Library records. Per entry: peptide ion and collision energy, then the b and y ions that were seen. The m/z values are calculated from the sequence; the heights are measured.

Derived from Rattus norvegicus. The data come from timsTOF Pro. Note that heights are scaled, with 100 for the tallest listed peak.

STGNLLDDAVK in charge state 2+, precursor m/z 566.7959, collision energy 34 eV
1. [360.151, 44] [b4]
2. [432.245, 55] [y4]
3. [547.272, 100] [y5]
4. [660.356, 89] [y6]
5. [773.440, 75] [y7]
6. [944.505, 75] [y9]

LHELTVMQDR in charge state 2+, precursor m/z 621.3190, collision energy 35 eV
1. [251.150, 62] [b2]
2. [380.193, 45] [b3]
3. [493.277, 42] [b4]
4. [549.245, 100] [y4]
5. [594.325, 57] [b5]
6. [648.313, 35] [y5]
7. [749.361, 43] [y6]
8. [862.445, 47] [y7]
9. [991.488, 57] [y8]

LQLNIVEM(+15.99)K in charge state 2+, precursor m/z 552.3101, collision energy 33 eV
1. [242.150, 58] [b2]
2. [355.234, 22] [b3]
3. [423.191, 44] [y3]
4. [469.277, 33] [b4]
5. [522.259, 80] [y4]
6. [635.343, 48] [y5]
7. [749.386, 100] [y6]
8. [862.470, 37] [y7]
9. [990.529, 14] [y8]

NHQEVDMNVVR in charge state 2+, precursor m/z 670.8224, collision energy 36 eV
1. [373.256, 50] [y3]
2. [509.210, 64] [b4]
3. [608.279, 37] [b5]
4. [618.339, 42] [y5]
5. [733.366, 55] [y6]
6. [832.435, 100] [y7]
7. [854.346, 58] [b7]
8. [961.477, 37] [y8]
9. [1089.536, 61] [y9]

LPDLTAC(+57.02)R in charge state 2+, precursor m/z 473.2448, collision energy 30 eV
1. [326.171, 52] [b3]
2. [406.187, 74] [y3]
3. [507.234, 35] [y4]
4. [620.318, 100] [y5]
5. [735.345, 39] [y6]
6. [832.398, 86] [y7]